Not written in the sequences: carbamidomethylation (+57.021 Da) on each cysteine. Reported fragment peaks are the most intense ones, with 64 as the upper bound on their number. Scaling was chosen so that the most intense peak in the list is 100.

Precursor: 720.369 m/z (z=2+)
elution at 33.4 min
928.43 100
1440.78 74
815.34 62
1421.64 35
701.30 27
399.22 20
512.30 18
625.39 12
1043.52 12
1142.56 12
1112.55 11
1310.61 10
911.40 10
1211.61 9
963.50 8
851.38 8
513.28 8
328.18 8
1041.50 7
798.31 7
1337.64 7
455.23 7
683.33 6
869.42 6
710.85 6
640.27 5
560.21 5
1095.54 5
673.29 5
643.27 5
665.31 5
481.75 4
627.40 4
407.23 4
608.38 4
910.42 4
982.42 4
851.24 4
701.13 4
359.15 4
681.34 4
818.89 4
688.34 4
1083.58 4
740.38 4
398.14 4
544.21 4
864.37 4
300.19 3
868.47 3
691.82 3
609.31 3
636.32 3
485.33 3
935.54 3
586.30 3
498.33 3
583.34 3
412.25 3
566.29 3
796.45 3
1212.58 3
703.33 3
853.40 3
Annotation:
| m/z | ion |
|---|---|
| 701.30 | y(7) |
| 815.34 | y(8) |
| 928.43 | y(9) |
| 1041.50 | y(10) |
| 1112.55 | y(11) |
| 1211.61 | y(12) |
| 328.18 | b(3) |
| 399.22 | b(4) |
| 512.30 | b(5) |
| 625.39 | b(6) |
| 796.45 | b(8) |
| 1083.58 | b(11) |
| 798.31 | y(8)-NH3 |
| 910.42 | y(9)-H2O |
| 911.40 | y(9)-NH3 |
| 1095.54 | y(11)-NH3 |
| 300.19 | a(3) |
| 412.25 | AILN internal |
Best match: LDVAILNGGMVNSH
P(correct): 99%
Explained intensity: 49%
Bond coverage: 8 of 13
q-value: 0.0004
Source protein: Uncharacterized protein (PDIGIT_LOCUS2445, A0A9W4U3W4)
Species: Periconia digitata
Specificity: one end was not made by the enzyme
Order taken from the database: L1-D2, G9-V11, N12-H14

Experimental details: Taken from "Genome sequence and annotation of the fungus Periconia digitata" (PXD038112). In terms of species, the sample is from Periconia digitata. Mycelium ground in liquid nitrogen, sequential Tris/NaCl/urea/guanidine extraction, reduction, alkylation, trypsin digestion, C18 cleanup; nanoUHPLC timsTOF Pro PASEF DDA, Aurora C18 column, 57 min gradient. Sample details: strain: Y3 (CNCM I-4278); material: mycelium. The proteins were cleaved with trypsin. The peptides were measured on timsTOF Pro.